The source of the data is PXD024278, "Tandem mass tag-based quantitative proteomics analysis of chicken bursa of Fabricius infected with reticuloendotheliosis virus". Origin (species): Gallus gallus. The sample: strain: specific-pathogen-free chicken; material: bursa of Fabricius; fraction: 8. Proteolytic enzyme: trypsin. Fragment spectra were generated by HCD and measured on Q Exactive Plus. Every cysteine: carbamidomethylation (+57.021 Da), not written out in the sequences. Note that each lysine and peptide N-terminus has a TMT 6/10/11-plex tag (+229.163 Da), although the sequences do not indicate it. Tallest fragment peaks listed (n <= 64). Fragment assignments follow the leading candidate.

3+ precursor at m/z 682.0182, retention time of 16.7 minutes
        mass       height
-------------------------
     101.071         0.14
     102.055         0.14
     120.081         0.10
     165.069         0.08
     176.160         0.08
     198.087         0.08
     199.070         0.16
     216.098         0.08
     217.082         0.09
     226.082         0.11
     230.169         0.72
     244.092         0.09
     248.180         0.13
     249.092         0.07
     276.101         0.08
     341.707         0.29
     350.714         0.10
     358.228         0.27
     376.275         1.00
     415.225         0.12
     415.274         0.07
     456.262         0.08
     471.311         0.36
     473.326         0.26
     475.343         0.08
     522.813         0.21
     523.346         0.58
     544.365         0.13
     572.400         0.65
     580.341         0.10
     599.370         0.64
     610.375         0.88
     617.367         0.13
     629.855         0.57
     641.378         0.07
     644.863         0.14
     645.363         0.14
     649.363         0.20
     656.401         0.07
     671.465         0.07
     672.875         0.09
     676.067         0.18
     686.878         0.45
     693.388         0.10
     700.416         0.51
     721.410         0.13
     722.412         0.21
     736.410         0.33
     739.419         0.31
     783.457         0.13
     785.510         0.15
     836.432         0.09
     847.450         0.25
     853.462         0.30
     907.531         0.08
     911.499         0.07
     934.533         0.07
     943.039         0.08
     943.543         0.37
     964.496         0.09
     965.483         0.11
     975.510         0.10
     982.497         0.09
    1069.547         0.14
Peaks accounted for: y1 +K 376.275, y2 +F 523.346, y3 +S 610.375, y4 +E 739.419, y5 +N 853.462, y6 +E 982.497, b1 +Q 358.228, b2 +L 471.311, b3 +Q 599.370, b4 +T 700.416, b5 +M(+15.99) 847.450, b6 +Q 975.510, y4-H2O 721.410, y5-NH3 836.432, y6-H2O 964.496, y6-NH3 965.483, b5-CH4SO 783.457, internal-QS-H2O 198.087, internal-SE-H2O 199.070, internal-QS 216.098, internal-SE 217.082, internal-EN-H2O 226.082, internal-EN 244.092, internal-TM(+15.99) 249.092, internal-M(+15.99)Q 276.101, imm(Q) 101.071, imm(E) 102.055, imm(F) 120.081, whole tag 230.169
Candidates:
* QLQTM(+15.99)QSENESFK (confidence 99%)
Mods: oxidation on M5
Formula: C81[13C]8H144N20[15N]2O30S
Calculated mass: 2043.0349 Da
Error: -1.0 ppm
Bonds covered: 12 of 12
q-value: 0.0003
Protein match: Kinectin (KTN1, Q90631)
Protein positions: 968-980
Species: Gallus gallus
Observed mass: 2043.033 Da
Stretches of unproven order: none